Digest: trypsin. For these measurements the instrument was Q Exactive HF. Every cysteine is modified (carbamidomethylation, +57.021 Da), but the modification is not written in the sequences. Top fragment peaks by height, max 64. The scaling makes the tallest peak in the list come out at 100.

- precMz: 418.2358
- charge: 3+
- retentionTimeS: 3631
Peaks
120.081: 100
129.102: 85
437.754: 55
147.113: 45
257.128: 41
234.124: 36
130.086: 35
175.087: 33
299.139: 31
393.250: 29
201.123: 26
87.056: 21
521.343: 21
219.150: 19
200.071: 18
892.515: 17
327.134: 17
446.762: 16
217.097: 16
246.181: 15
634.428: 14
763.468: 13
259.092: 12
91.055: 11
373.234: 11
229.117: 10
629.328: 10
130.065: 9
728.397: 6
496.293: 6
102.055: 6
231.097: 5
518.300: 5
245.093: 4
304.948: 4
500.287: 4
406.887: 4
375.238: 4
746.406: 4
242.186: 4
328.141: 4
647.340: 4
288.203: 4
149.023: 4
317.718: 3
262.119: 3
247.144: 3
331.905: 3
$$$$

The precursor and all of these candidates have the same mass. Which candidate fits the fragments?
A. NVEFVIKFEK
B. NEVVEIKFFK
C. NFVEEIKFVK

(C)

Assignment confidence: very strong
Assigned peaks:
m/z 147.113: y_1
m/z 246.181: y_2
m/z 393.250: y_3
m/z 521.343: y_4
m/z 634.428: y_5
m/z 317.718: y_5++
m/z 763.468: y_6
m/z 892.515: y_7
m/z 446.762: y_7++
m/z 496.293: y_8++
m/z 262.119: b_2
m/z 129.102: y_1-H2O
m/z 130.086: y_1-NH3
m/z 375.238: y_3-H2O
m/z 373.234: y_6-H2O++
m/z 437.754: y_7-H2O++
m/z 245.093: b_2-NH3
m/z 87.056: a_1
m/z 234.124: a_2
m/z 201.123: internal VE-CO
m/z 219.150: internal FV-CO
m/z 229.117: internal VE
m/z 231.097: internal EE-CO
m/z 242.186: internal IK
m/z 247.144: internal FV
m/z 259.092: internal EE
m/z 518.300: internal EIKF
m/z 102.055: imm. E
m/z 120.081: imm. F